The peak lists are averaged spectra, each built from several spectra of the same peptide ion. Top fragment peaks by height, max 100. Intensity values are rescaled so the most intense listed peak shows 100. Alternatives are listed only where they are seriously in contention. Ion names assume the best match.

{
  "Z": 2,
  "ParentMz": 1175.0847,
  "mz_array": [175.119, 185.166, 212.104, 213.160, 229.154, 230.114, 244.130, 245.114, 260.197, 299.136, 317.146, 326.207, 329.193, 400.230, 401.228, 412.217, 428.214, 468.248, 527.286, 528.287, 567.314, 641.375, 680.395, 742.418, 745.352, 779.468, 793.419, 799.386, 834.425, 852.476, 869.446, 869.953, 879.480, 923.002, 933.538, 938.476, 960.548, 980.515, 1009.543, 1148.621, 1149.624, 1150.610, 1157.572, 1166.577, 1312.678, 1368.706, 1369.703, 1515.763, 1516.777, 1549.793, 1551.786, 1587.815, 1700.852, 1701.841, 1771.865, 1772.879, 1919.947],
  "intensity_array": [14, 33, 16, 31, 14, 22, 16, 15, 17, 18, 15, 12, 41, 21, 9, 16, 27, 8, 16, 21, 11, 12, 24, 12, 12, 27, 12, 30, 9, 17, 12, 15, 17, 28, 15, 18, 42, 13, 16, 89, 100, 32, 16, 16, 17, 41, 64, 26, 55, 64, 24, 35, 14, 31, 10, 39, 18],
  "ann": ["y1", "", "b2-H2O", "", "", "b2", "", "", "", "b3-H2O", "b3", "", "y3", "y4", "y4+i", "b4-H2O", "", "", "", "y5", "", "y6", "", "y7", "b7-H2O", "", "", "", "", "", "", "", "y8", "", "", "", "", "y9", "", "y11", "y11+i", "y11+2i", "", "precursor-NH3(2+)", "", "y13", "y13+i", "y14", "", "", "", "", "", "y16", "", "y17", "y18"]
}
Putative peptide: TQSLFAN[+0.9840]AFGYPATHTIQAPGR
Confidence: firm, 99%
Not ruled out: -
Chemical formula: C106H157N29O32
Calculated mass: 2348.1549 Da
Intensity explained: 50%
Source protein: Galactokinase (galK, P0A6T3)
Location: 7-28

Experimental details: The origin of the sample is Escherichia coli. The peptide ions were fragmented by HCD.